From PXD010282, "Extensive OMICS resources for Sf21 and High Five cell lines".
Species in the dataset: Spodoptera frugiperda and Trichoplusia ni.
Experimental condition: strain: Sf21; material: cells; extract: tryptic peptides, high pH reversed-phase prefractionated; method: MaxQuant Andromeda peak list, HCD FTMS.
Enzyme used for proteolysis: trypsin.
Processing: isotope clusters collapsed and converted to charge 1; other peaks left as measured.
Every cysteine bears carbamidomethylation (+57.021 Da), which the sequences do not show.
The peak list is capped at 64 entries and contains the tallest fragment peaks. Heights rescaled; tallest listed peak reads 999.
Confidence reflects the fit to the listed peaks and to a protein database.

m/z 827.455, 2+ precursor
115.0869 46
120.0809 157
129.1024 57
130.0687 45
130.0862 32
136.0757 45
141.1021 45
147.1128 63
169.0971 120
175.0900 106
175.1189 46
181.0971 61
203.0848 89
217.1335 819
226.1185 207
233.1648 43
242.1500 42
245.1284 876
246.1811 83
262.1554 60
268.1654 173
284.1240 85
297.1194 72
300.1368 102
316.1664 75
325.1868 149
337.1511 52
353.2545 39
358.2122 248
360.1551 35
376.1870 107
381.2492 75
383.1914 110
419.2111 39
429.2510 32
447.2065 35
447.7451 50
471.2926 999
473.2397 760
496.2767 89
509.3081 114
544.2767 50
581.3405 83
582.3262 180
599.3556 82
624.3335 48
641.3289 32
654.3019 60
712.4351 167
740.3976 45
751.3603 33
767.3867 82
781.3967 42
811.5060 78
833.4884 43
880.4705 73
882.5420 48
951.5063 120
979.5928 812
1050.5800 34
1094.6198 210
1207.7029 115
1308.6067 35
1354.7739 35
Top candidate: MAPFLDPAVIQPQVK [0.99]
Modifications: none
Matched intensity: 61%
Backbone bonds with an ion: 12 of 14
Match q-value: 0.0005
Observed mass: 1652.895 Da
Order taken from the database: M1-A2, P12-Q13
Peak labels:
115.0869 46 none
120.0809 157 F immonium
129.1024 57 y1-H2O
130.0687 45 none
130.0862 32 y1-NH3
136.0757 45 none
141.1021 45 none
147.1128 63 y1
169.0971 120 none
175.0900 106 a2
175.1189 46 none
181.0971 61 none
203.0848 89 b2
217.1335 819 none
226.1185 207 none
233.1648 43 none
242.1500 42 none
245.1284 876 none
246.1811 83 y2
262.1554 60 none
268.1654 173 int(PAV)
284.1240 85 int(DPA)
297.1194 72 none
300.1368 102 b3
316.1664 75 int(APF)
325.1868 149 int(PQV)
337.1511 52 none
353.2545 39 none
358.2122 248 int(PFL)
360.1551 35 none
376.1870 107 int(FLD)
381.2492 75 int(PAVI)
383.1914 110 int(DPAV)
419.2111 39 a4
429.2510 32 int(APFL)
447.2065 35 b4
447.7451 50 none
471.2926 999 y4
473.2397 760 int(PFLD)
496.2767 89 none
509.3081 114 int(PAVIQ)
544.2767 50 none
581.3405 83 none
582.3262 180 y5-NH3
599.3556 82 y5
624.3335 48 none
641.3289 32 int(PFLDPA)
654.3019 60 none
712.4351 167 y6
740.3976 45 none
751.3603 33 none
767.3867 82 none
781.3967 42 none
811.5060 78 y7
833.4884 43 none
880.4705 73 none
882.5420 48 y8
951.5063 120 none
979.5928 812 y9
1050.5800 34 none
1094.6198 210 y10
1207.7029 115 y11
1308.6067 35 none
1354.7739 35 y12